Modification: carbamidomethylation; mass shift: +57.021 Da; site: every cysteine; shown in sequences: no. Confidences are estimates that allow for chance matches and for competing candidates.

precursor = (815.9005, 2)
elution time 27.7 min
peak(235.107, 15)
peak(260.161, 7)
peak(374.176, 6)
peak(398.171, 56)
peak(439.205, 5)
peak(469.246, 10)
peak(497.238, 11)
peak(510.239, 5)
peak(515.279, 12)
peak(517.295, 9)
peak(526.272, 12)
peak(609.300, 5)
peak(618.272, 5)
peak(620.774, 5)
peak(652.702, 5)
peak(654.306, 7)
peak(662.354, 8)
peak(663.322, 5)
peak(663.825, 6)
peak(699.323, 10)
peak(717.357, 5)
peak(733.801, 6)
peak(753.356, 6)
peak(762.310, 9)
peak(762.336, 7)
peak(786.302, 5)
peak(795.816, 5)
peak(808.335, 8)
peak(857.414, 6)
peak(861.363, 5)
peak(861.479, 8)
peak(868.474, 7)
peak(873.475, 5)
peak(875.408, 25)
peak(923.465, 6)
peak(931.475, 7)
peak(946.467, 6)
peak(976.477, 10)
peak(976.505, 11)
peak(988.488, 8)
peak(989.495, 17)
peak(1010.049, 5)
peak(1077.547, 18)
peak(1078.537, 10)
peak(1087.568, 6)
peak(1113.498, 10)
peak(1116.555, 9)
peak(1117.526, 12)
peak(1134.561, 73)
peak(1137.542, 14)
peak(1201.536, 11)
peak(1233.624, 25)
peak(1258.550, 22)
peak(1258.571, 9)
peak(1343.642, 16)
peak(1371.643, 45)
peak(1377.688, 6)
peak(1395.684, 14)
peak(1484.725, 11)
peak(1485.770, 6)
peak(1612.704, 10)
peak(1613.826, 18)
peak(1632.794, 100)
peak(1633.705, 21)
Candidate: AYYVGTDSKESGIIQ, confident
Modified residues: none | Monoisotopic mass: 1629.7886 Da | Bonds covered: 11 of 14 | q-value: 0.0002 | Source protein: D-galactose/methyl-galactoside binding periplasmic protein MglB (mglB, P0AEE5) | Position in protein: 128-142 | Precursor neutral mass: 1629.786 Da | Peptide ends: one end was not made by the enzyme | Order taken from the database: A1-Y2, S8-E10
What each peak is:
peak(235.107, 15) = b2
peak(260.161, 7) = y2
peak(374.176, 6) = n/a
peak(398.171, 56) = b3
peak(439.205, 5) = n/a
peak(469.246, 10) = a4
peak(497.238, 11) = b4
peak(510.239, 5) = n/a
peak(515.279, 12) = n/a
peak(517.295, 9) = y5
peak(526.272, 12) = n/a
peak(609.300, 5) = n/a
peak(618.272, 5) = n/a
peak(620.774, 5) = b12-H2O 2+
peak(652.702, 5) = n/a
peak(654.306, 7) = n/a
peak(662.354, 8) = n/a
peak(663.322, 5) = n/a
peak(663.825, 6) = n/a
peak(699.323, 10) = n/a
peak(717.357, 5) = n/a
peak(733.801, 6) = n/a
peak(753.356, 6) = n/a
peak(762.310, 9) = n/a
peak(762.336, 7) = n/a
peak(786.302, 5) = n/a
peak(795.816, 5) = n/a
peak(808.335, 8) = n/a
peak(857.414, 6) = n/a
peak(861.363, 5) = n/a
peak(861.479, 8) = y8
peak(868.474, 7) = n/a
peak(873.475, 5) = n/a
peak(875.408, 25) = n/a
peak(923.465, 6) = n/a
peak(931.475, 7) = n/a
peak(946.467, 6) = n/a
peak(976.477, 10) = n/a
peak(976.505, 11) = y9
peak(988.488, 8) = n/a
peak(989.495, 17) = n/a
peak(1010.049, 5) = n/a
peak(1077.547, 18) = y10
peak(1078.537, 10) = n/a
peak(1087.568, 6) = n/a
peak(1113.498, 10) = n/a
peak(1116.555, 9) = y11-H2O
peak(1117.526, 12) = y11-NH3
peak(1134.561, 73) = y11
peak(1137.542, 14) = n/a
peak(1201.536, 11) = b11
peak(1233.624, 25) = y12
peak(1258.550, 22) = b12
peak(1258.571, 9) = n/a
peak(1343.642, 16) = a13
peak(1371.643, 45) = b13
peak(1377.688, 6) = n/a
peak(1395.684, 14) = n/a
peak(1484.725, 11) = b14
peak(1485.770, 6) = n/a
peak(1612.704, 10) = n/a
peak(1613.826, 18) = n/a
peak(1632.794, 100) = n/a
peak(1633.705, 21) = n/a

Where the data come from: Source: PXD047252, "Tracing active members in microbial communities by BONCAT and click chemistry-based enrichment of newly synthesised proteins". Organisms in this study: Saccharomyces cerevisiae and Escherichia coli str. K-12 substr. W3110. Conditions of this sample: extract: newly synthesised protein eluate (amino acid-blocked streptavidin beads). Cleavage enzyme: trypsin. Instrument | Bruker Daltonics timsTOF series.